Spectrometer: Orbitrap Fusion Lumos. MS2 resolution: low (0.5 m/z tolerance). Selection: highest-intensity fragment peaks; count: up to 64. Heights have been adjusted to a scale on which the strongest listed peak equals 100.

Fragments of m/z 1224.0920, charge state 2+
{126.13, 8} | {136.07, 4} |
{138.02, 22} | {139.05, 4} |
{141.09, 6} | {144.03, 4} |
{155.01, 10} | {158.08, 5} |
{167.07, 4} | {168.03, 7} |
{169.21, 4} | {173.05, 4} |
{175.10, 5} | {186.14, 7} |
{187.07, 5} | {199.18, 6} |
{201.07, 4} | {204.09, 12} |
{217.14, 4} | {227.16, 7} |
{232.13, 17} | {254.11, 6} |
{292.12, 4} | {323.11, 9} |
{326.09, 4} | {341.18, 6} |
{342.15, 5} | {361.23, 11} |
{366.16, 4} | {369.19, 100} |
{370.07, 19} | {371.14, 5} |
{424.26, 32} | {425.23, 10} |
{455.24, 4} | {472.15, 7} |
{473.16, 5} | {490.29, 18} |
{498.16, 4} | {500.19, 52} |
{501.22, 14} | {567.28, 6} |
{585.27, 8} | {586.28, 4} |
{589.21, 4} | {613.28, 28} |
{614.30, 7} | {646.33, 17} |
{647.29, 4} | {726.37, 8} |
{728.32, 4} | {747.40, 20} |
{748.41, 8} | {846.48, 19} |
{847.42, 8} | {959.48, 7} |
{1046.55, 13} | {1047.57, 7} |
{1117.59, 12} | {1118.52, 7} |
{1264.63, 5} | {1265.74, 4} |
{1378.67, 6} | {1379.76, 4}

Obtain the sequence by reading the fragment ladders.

The 2+ precursor ion, m/z 1224.0920, has neutral mass 2446.169 Da.

y ions read from the C-terminal end; the starting point is water plus a proton (19.018):
y1 175.10: +156.08 = R
y2 232.13: +57.03 = G
y3 361.23: +129.10 = E
y4 490.29: +129.06 = E
y5 589.21: +98.92 = V
y6 646.33: +57.12 = G
y7 747.40: +101.07 = T
y8 846.48: +99.08 = V
y9 959.48: +113.00 = L/I
y10 1046.55: +87.07 = S
y11 1117.59: +71.04 = A
y12 1264.63: +147.04 = F
y13 1378.67: +114.04 = N
Remaining mass between the last y ion and MH+: 1068.51 = residues not identified by this step

Start at 1.007 (a proton) and follow the b series from the N-terminus:
b? 254.11: +253.10 = possibly P + R (order not shown)
b? 369.19: +115.08 = D
b? 500.19: +131.00 = M
b? 613.28: +113.09 = L/I
b? 726.37: +113.09 = L/I

From b 726.37, y 1378.67 and the neutral mass: 343.14 = residues not identified by this step

So far the sequence reads <gap 253.10>DMLL<gap 343.14>NFASLVTGVEEGR, with masses in place of the unread parts. Each L may be isoleucine.

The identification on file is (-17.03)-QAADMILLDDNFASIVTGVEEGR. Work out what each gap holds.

253.10: (-17.03)-QAA, 253.106 by calculation
343.14: LDD, 343.138 by calculation
Its calculated mass is 2446.169 Da, and the precursor gives 2446.169.

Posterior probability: 0.99
Fragment annotation:
155.01 a(2)
158.08 y(1)-NH3
175.10 y(1)
232.13 y(2)
254.11 b(3)
341.18 a(4)
361.23 y(3)
369.19 b(4)
370.07 b(4) iso1
490.29 y(4)
500.19 b(5)
501.22 b(5) iso1
585.27 a(6)
589.21 y(5)
613.28 b(6)
614.30 b(6) iso1
646.33 y(6)
647.29 y(6) iso1
726.37 b(7)
747.40 y(7)
748.41 y(7) iso1
846.48 y(8)
847.42 y(8) iso1
959.48 y(9)
1046.55 y(10)
1047.57 y(10) iso1
1117.59 y(11)
1118.52 y(11) iso1
1264.63 y(12)
1265.74 y(12) iso1
1378.67 y(13)
1379.76 y(13) iso1